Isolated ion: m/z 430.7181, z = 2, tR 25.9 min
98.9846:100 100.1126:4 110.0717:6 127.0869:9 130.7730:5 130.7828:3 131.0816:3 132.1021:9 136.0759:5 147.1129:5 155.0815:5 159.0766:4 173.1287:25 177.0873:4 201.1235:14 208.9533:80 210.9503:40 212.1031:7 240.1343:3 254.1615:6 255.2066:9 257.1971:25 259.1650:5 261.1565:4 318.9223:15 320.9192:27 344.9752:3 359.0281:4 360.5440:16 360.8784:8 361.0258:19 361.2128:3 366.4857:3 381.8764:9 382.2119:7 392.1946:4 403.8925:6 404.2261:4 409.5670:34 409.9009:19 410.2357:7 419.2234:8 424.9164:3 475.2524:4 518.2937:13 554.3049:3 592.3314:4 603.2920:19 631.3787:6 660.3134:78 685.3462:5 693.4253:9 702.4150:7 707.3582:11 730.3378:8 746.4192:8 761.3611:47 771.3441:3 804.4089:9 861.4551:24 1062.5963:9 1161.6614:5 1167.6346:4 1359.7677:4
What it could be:
1. VTGPNMGGK: very high, 99%
Modified residues: none
Molecular formula: C35H61N11O12S
Error: -0.6 ppm
Intensity explained: 23%
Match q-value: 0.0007
Protein: DNA mismatch repair protein Msh6 (MSH6, P52701)
Protein positions: 1132-1140
Taxon: Homo sapiens
Interpreted peaks:
- 147.1129: y(1)
- 173.1287: a(2)
- 201.1235: b(2)
- 240.1343: b(3)-H2O
- 261.1565: y(3)
- 392.1946: y(4)
- 603.2920: y(6)
- 660.3134: y(7)
- 761.3611: y(8)

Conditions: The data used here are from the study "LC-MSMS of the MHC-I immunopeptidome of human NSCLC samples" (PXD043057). The specimen is from Homo sapiens. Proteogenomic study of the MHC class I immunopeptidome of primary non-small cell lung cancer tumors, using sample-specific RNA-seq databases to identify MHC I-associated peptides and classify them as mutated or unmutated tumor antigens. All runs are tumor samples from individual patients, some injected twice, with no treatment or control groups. The sample: material: lung tumor tissue; clinical group: non-small cell lung carcinoma; extract: MHC class I immunoprecipitation (W6/32), eluted peptides. The peptides were not produced by a protease digestion step. Tandem mass spectra were obtained on orbitrap.